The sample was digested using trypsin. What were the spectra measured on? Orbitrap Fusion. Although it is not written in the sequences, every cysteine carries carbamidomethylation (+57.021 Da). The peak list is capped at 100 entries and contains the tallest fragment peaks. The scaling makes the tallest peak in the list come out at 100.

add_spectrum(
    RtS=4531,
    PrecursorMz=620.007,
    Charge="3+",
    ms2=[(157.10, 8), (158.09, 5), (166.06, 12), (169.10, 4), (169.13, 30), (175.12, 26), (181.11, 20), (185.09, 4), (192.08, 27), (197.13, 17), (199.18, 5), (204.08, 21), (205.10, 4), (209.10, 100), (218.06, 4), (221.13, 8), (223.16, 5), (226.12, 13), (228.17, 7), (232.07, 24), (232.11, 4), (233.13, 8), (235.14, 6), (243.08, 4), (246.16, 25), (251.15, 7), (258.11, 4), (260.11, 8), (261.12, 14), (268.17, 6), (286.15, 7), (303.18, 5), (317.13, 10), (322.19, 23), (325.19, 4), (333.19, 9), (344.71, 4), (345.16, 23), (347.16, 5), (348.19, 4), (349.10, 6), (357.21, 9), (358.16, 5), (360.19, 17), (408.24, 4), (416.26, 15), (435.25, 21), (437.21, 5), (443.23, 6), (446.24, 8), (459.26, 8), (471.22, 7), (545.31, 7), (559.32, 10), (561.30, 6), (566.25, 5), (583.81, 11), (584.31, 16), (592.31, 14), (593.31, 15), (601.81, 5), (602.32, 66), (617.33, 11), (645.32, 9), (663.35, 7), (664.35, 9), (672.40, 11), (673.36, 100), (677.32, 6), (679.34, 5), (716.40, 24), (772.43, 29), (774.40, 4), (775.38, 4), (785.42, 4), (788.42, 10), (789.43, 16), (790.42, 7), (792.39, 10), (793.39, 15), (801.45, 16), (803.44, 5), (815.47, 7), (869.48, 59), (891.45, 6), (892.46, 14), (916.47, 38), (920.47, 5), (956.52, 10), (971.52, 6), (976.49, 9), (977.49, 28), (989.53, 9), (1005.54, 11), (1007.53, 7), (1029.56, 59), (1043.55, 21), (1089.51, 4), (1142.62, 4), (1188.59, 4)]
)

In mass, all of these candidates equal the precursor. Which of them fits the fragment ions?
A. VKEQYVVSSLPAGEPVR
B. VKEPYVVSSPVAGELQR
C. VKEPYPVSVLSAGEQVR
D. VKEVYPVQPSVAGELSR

B. Series b and y, matched ions: 3 for A, 18 for B, 4 for C and 9 for D.

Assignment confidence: high
Peak annotations: 158.09 (y1-17); 175.12 (y1); 228.17 (b2); 258.11 (int(AGE)); 268.17 (int(PVA)); 286.15 (y2-17); 303.18 (y2); 325.19 (int(PVAG)); 357.21 (b3); 360.19 (int(PYV)); 408.24 (b7^2); 416.26 (y3); 435.25 (y8^2); 459.26 (int(PYVV)); 584.31 (y5-18); 602.32 (y5); 617.33 (b5); 673.36 (y6); 716.40 (b6); 772.43 (y7); 815.47 (b7); 869.48 (y8); 956.52 (y9); 971.52 (b9-18); 989.53 (b9); 1043.55 (y10); 1142.62 (y11)